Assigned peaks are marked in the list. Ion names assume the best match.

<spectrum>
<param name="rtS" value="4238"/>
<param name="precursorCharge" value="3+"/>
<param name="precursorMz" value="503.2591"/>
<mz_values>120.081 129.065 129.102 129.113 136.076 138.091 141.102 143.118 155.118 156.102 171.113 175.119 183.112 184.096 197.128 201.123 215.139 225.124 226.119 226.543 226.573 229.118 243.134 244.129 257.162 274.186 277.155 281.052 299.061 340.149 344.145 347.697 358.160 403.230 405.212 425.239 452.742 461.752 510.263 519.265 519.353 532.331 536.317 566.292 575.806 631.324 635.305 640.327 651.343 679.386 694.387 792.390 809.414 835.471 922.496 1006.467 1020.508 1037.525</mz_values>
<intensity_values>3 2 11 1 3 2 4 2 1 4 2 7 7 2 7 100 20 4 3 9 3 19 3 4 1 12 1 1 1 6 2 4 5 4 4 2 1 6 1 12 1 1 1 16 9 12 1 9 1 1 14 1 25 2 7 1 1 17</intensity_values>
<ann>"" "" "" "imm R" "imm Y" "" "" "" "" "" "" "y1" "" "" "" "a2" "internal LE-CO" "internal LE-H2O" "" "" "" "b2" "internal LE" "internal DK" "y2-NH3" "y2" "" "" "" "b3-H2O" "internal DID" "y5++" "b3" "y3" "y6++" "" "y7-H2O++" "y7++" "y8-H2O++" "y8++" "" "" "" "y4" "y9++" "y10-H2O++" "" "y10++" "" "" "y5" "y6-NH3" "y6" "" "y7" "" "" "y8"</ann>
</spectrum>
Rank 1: DLEIDIDKYEVR [high, 99%]
PTMs: none | Elemental formula: C66H106N16O24 | Precursor error: -0.7 ppm | Matched intensity: 81% | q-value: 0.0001 | Stretches of unproven order: D1-L2

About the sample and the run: The sample was taken from Fervidobacterium pennivorans DSM 9078. Recorded for this sample: strain: DSM 9078; genome: CP003260. Cleavage enzyme: trypsin. The mass spectrometer was Orbitrap Exploris 480.